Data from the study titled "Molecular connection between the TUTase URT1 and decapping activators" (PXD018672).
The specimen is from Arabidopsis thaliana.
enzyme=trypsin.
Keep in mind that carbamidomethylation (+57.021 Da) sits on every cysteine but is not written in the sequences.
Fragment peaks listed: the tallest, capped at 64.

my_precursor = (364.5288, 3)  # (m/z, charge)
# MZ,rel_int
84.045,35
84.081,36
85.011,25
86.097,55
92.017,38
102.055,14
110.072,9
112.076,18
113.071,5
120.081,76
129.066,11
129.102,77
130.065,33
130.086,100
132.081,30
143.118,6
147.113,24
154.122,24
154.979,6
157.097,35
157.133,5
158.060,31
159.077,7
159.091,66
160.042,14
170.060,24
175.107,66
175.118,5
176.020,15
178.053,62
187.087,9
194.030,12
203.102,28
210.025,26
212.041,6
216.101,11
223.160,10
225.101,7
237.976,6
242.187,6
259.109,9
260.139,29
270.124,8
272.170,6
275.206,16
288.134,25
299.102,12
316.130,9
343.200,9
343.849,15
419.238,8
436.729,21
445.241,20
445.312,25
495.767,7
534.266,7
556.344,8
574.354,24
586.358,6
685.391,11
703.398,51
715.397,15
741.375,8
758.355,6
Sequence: TTWEEGLKK, 99%
Chemical formula: C49H78N12O16
Error: -1.2 ppm
Share of listed intensity explained: 49%
Protein: Trifunctional UDP-glucose 4,6-dehydratase/UDP-4-keto-6-deoxy-D-glucose 3,5-epimerase/UDP-4-keto-L-rhamnose-reductase RHM1 (RHM1, Q9SYM5)
Location: 306-314
Protein's organism: Arabidopsis thaliana
Residues whose order the peaks leave open: G6-L7
What each peak is:
84.045,immonium E-H2O
84.081,immonium K-NH3
86.097,immonium L/I
102.055,immonium E
129.102,y1-H2O
130.086,y1-NH3
147.113,y1
159.091,immonium W
175.107,a2
203.102,b2
223.160,y4++
275.206,y2
343.200,y6-H2O++
436.729,y7-NH3++
445.241,y7++
445.312,y4
495.767,y8++
556.344,y5-H2O
574.354,y5
685.391,y6-H2O
703.398,y6